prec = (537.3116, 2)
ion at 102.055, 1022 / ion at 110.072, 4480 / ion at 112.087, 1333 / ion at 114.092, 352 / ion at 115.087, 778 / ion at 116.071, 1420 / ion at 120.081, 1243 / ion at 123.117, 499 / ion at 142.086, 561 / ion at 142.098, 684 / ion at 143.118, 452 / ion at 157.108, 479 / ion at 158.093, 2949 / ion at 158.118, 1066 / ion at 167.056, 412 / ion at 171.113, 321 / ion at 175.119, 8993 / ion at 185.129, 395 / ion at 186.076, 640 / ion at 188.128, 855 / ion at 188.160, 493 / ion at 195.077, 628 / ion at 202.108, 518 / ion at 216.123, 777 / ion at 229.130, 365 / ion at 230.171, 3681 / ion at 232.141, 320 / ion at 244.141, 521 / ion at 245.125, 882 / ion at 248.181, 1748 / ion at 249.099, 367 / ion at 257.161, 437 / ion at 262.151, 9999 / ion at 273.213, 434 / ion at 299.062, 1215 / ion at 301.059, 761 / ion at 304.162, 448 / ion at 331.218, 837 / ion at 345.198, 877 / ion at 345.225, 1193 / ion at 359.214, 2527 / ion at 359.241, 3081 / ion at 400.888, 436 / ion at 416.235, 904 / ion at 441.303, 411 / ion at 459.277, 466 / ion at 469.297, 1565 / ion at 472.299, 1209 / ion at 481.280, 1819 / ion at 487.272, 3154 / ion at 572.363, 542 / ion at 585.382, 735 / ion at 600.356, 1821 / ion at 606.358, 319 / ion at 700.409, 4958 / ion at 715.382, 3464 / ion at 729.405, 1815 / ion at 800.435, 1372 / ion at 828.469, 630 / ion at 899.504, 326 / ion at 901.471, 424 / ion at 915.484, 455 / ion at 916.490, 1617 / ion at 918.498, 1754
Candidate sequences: {"[TMT6plex]-DAALEAVR": 0.75, "[TMT6plex]-EQIDLAR": 0.20}
Measured neutral mass: 1072.609 Da
Marked peaks under the best match: immonium E 102.055, immonium R-NH3 112.087, y1-H2O 157.108, y1-NH3 158.093, y1 175.119, whole tag 230.171, y2-NH3 257.161, b1 345.198, y3 345.225, b2 416.235, a3 459.277, b3 487.272, a4 572.363, b4 600.356, b5 729.405, b6 800.435, b7 899.504

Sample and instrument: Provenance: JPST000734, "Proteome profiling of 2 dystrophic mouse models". Species sampled: Mus musculus. Experimental condition: strain: C57BL/6 background; material: tibialis anterior muscle; health: mixed: healthy and Duchenne muscular dystrophy models; multiplexed genotypes: wild type, mdx, mdx52 (3 mice each); fraction: IEF fraction 32. Digest: trypsin. Instrument used: Q Exactive. Fragmentation used: HCD.